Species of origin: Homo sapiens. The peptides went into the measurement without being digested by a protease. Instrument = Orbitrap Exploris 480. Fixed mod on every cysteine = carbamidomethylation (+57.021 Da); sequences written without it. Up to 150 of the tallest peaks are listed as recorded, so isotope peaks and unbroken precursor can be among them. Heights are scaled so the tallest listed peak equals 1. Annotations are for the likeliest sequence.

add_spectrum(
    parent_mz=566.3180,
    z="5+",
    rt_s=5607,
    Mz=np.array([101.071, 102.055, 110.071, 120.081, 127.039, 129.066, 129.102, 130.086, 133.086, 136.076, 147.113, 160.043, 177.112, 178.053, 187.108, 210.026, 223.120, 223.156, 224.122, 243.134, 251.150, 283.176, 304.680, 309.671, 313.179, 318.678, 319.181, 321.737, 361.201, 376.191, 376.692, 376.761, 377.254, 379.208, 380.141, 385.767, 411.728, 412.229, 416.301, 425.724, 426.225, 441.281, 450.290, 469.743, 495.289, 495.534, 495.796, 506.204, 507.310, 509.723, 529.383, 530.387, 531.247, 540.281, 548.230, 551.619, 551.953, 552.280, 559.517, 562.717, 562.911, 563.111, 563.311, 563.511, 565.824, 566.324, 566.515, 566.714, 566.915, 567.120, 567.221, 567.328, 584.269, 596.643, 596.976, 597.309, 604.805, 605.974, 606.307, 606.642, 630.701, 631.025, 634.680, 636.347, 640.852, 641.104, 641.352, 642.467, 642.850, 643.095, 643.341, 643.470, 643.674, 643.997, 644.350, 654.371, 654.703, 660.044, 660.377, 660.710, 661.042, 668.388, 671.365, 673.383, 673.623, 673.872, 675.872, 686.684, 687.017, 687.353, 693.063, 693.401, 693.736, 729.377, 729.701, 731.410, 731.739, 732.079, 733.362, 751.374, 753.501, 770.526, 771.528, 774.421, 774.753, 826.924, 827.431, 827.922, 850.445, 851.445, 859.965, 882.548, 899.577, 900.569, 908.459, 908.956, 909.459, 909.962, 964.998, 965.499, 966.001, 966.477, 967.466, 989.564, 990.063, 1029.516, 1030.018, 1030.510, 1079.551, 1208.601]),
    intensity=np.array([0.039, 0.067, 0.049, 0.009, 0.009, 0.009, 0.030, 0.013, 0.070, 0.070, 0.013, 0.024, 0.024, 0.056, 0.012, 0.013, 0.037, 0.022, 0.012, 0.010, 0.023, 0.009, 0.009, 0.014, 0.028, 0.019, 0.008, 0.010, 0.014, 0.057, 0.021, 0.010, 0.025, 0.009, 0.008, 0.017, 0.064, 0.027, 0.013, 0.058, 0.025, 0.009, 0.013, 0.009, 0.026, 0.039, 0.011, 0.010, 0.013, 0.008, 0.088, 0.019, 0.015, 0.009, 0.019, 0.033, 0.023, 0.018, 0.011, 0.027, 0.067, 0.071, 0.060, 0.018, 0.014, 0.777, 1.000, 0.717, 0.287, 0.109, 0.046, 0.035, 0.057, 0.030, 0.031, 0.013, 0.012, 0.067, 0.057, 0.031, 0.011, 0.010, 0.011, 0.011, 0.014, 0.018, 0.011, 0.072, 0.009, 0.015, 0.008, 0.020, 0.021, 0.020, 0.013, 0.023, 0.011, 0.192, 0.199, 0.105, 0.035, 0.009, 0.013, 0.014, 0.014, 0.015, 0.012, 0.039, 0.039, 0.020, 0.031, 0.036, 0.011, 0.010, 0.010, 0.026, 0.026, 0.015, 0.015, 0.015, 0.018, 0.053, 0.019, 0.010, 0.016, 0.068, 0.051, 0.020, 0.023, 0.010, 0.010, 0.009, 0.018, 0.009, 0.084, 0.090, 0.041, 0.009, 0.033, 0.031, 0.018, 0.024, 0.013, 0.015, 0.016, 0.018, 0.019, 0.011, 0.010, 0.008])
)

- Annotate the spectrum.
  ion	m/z
y(16)+++ 13C	660.377
y(16)+++	660.044
y(16)+++ 13C2	660.710
b(15)++ 13C	908.956
y(4)	529.383
b(15)++	908.459
y(5)	642.467
parent-NH3^5 13C	563.111
imm. Y	136.076
b(14)++	826.924
parent-NH3^5	562.911
b(15)+++	605.974
imm. E	102.055
parent-NH3^5 13C2	563.311
b(7)++	425.724
b(15)+++ 13C	606.307
b(6)++	376.191
y(6)	770.526
b(14)++ 13C	827.431
imm. H	110.071
b(15)++ 13C2	909.459
b(17)+++ 13C	687.017
b(17)+++	686.684
imm. Q	101.071
y(17)+++ 13C	693.401
y(16)+++ 13C3	661.042
b(16)++	964.998
b(14)+++	551.619
b(16)++ 13C	965.499
b(15)+++ 13C2	606.642
y(17)+++	693.063
y(1)-H2O	129.102
parent-H2O^5	562.717
y(18)+++ 13C	731.739
y(18)+++	731.410
y(6)-NH3++	377.254
b(7)++ 13C	426.225
b(2)	251.150
b(7)	850.445
b(14)+++ 13C	551.953
a(2)	223.156
b(6)++ 13C	376.692
b(16)+++	643.674
b(17)+++ 13C2	687.353
y(4) 13C	530.387
b(17)++ 13C	1030.018
y(6) 13C	771.528
b(5)++	318.678
y(6)-NH3	753.501
parent-NH3^5 13C3	563.511
y(7)	899.577
b(17)++	1029.516
b(16)++ 13C2	966.001
y(6)++	385.767
y(19)+++ 13C	774.753
y(16)++ 13C	990.063
b(6)	751.374
y(16)++	989.564
b(6)-H2O	733.362
y(18)+++ 13C2	732.079
b(5)-H2O++	309.671
b(3)-H2O	361.201
y(1)	147.113
b(4)	507.310
y(3)	416.301
y(7)++	450.290
y(1)-NH3	130.086
b(5)	636.347
y(17)+++ 13C2	693.736
b(18)+++	729.377
int(LE)	243.134
b(7) 13C	851.445
y(19)+++	774.421
y(5)++	321.737
b(3)	379.208
y(7)-NH3	882.548
b(15)++ 13C3	909.962
y(7)-H2O++	441.281
b(5)++ 13C	319.181

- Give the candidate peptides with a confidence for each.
  HIQKEDVPSERYLGYLEQLLRLK, almost certain

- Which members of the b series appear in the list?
  b2, b3, b4, b5, b6, b7, b14, b15, b16, b17 and b18.

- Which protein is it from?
  Alpha-S1-casein (CSN1S1, P02662, Bos taurus), residues 95 to 117.